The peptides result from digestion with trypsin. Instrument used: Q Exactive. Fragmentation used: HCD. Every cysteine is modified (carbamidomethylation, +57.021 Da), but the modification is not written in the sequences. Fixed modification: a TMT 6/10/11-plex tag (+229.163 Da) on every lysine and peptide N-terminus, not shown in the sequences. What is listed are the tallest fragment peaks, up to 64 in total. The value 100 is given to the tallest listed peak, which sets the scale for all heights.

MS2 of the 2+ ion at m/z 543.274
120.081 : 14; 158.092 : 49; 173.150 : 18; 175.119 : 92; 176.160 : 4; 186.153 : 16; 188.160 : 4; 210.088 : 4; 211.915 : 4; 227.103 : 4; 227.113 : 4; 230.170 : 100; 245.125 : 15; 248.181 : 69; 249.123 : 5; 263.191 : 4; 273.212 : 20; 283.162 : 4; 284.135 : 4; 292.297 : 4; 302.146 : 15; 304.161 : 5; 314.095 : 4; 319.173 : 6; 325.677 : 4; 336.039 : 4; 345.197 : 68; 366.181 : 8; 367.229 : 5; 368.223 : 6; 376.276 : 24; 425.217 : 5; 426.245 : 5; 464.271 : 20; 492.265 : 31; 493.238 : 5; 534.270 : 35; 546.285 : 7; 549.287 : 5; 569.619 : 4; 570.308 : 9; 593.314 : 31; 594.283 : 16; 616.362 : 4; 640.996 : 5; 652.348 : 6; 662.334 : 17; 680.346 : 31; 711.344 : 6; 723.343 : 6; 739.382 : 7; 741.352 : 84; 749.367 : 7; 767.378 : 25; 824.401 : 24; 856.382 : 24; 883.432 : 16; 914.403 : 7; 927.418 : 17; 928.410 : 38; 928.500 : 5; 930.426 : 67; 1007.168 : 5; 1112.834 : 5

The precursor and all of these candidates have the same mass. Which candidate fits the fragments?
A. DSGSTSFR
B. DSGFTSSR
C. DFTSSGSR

C (DFTSSGSR). Matching b and y ions: 3 for A, 4 for B and 11 for C.

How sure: 99%
Marked peaks:
  230.170 tag ion
  175.119 y1
  741.352 y7
  345.197 b1
  158.092 y1-NH3
  534.270 parent-H2O^2
  680.346 b4
  593.314 b3
  492.265 b2
  767.378 b5
  824.401 b6
  464.271 a2
  662.334 b4-H2O
  594.283 y6
  245.125 y2-NH3
  302.146 y3-NH3
  120.081 immonium F
  749.367 b5-H2O
  739.382 a5
  723.343 y7-H2O
  319.173 y3
  652.348 a4
  493.238 y5
  249.123 int. FT